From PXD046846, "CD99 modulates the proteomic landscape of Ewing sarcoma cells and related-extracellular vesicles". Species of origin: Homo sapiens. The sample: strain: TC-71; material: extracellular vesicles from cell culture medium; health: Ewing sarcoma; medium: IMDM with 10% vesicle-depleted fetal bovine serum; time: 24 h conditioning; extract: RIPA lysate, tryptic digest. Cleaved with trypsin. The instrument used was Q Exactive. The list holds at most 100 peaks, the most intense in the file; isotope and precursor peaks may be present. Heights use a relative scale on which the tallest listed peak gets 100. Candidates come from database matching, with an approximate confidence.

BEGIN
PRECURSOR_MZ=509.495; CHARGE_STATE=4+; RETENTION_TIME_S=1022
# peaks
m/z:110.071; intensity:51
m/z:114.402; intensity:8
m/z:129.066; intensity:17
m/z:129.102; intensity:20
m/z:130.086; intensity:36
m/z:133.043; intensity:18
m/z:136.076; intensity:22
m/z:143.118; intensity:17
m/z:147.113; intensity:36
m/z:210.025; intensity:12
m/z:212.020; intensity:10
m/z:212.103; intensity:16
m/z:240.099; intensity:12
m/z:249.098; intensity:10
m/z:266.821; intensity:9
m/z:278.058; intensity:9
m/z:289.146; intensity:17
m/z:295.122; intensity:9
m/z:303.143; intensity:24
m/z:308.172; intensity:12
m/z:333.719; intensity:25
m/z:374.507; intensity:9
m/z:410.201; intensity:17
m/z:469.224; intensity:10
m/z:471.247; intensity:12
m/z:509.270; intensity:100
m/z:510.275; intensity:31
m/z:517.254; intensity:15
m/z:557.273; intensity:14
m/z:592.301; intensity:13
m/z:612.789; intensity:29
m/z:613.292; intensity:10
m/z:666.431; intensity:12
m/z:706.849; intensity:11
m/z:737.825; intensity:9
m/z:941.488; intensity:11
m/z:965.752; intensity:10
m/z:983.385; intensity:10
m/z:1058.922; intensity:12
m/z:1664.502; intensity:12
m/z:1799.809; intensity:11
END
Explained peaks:
* 147.113 = y1
* 666.431 = y5
* 333.719 = y5(2+)
* 941.488 = y7
* 471.247 = y7(2+)
* 557.273 = y9(2+)
* 706.849 = y12(2+)
* 517.254 = y13(3+)
* 129.102 = y1-H2O
* 130.086 = y1-NH3
* 612.789 = y10-H2O(2+)
* 240.099 = b2-NH3
* 303.143 = b5-H2O(2+)
* 308.172 = internal IH[+57.0215]
* 110.071 = H immonium
* 133.043 = C(cam) immonium
* 613.292 = y10-H2O(2+) 13C
Putative peptide: QQTQHAVEGDC[+57.0215]DIH[+57.0215]VLK 35%